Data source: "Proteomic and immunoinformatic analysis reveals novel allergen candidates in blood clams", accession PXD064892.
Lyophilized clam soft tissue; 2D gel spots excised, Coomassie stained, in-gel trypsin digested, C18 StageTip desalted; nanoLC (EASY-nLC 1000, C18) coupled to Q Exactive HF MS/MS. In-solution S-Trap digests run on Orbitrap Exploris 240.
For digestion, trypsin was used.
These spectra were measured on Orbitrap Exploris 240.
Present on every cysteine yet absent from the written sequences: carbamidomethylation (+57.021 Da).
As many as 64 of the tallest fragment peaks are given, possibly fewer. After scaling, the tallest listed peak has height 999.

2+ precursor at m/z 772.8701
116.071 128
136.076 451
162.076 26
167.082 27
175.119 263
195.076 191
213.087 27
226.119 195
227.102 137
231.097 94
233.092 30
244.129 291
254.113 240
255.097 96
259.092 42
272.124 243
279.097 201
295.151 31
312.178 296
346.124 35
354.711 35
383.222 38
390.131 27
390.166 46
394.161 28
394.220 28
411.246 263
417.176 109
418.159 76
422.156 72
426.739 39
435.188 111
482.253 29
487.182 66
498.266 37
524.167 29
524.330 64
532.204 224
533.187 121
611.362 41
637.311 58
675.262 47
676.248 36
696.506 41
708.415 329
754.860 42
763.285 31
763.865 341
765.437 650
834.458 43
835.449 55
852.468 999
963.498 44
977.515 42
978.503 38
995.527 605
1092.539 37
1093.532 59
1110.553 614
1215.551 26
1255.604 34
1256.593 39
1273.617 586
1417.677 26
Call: QE[+14.0157]YDE[+14.0157]SGPSIVHR, probability 0.90
Modifications: methylation on E2 and methylation on E5
Formula: C66H101N19O24
Mass error: -0.7 ppm
Intensity explained: 88%
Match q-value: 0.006
Residues the ladder does not order: Q1-E2
Fragment ions: 175.119 [y1], 312.178 [y2], 411.246 [y3], 524.330 [y4], 611.362 [y5], 708.415 [y6], 354.711 [y6 2+], 765.437 [y7], 383.222 [y7 2+], 852.468 [y8], 426.739 [y8 2+], 995.527 [y9], 498.266 [y9 2+], 1110.553 [y10], 1273.617 [y11], 637.311 [y11 2+], 272.124 [b2], 435.188 [b3], 295.151 [y2-NH3], 394.220 [y3-NH3], 834.458 [y8-H2O], 835.449 [y8-NH3], 977.515 [y9-H2O], 978.503 [y9-NH3], 1092.539 [y10-H2O], 1093.532 [y10-NH3], 1255.604 [y11-H2O], 1256.593 [y11-NH3], 254.113 [b2-H2O], 255.097 [b2-NH3], 417.176 [b3-H2O], 418.159 [b3-NH3], 532.204 [b4-H2O], 533.187 [b4-NH3], 675.262 [b5-H2O], 676.248 [b5-NH3], 1215.551 [b11-H2O], 244.129 [a2], 763.865 [precursor-H2O 2+], 213.087 [internal E[+14.0157]S-H2O], 231.097 [internal E[+14.0157]S], 259.092 [internal DE[+14.0157]], 279.097 [internal YD], 346.124 [internal DE[+14.0157]S], 422.156 [internal E[+14.0157]YD], 136.076 [imm. Y]